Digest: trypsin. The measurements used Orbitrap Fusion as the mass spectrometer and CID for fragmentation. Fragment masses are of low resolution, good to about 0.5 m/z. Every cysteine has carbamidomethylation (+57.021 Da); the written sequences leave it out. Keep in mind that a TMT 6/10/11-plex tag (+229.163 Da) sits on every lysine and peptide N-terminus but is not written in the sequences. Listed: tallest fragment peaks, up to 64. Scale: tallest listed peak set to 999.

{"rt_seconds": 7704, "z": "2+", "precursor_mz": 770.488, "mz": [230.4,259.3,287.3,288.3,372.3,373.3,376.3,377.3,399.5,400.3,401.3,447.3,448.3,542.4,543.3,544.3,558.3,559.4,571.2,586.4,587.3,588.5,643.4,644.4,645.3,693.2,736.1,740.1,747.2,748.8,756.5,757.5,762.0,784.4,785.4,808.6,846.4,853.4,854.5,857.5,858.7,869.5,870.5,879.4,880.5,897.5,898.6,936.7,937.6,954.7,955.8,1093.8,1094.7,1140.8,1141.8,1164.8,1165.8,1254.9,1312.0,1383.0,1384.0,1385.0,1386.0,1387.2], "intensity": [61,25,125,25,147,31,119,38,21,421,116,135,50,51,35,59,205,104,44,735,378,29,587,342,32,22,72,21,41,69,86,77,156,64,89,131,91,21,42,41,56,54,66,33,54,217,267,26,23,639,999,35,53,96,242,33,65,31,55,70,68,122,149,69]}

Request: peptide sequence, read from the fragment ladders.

The precursor appears at m/z 770.488 with charge 2+; its neutral mass is 1538.961 Da.

The y-ion series, read from the C-terminus, with a start of 19.018 (water plus a proton):
y1 376.3: +357.3 = K(+229.16)
y2 447.3: +71.0 = A
y4 643.4: +196.1 = a gap consistent with P + V
y5 756.5: +113.1 = L/I
y6 857.5: +101.0 = T
y7 954.7: +97.2 = P
y8 1140.8: +186.1 = W
From the final y ion to the full peptide (MH+): 399.2 = a gap consistent with A + V, or G + L/I, after taking off the terminal +229.16

b-ion ladder, read starting at the N-terminus, from a single proton (1.007):
b1 287.3: +286.3 = G with the terminal +229.16
b2 400.3: +113.0 = L/I
b3 586.4: +186.1 = W
b5 784.4: +198.0 = a gap consistent with P + T, or V + V
b6 897.5: +113.1 = L/I
b8 1093.8: +196.3 = a gap consistent with P + V
b9 1164.8: +71.0 = A
Gap between the last b ion and the whole peptide (MH+, less water): 357.2 = K(+229.16)

Result: GLWPTL<196.3>AK, incomplete where a mass is shown. I and L are not distinguished.

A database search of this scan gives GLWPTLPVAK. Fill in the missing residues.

The gap of 196.3 is PV, calculated 196.121.
The whole peptide comes to 1538.959 Da, against 1538.961 measured.

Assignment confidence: very strong
Peak assignments:
- a_1, 259.3
- b_1, 287.3
- a_2, 372.3
- y_1, 376.3
- y_1+i, 377.3
- b_2, 400.3
- b_2+i, 401.3
- y_2, 447.3
- y_2+i, 448.3
- a_3, 558.3
- b_3, 586.4
- b_3+i, 587.3
- y_4, 643.4
- y_5, 756.5
- b_5, 784.4
- y_6, 857.5
- a_6, 869.5
- b_6-17, 880.5
- b_6, 897.5
- y_7-18, 936.7
- y_7, 954.7
- b_8, 1093.8
- y_8, 1140.8
- b_9, 1164.8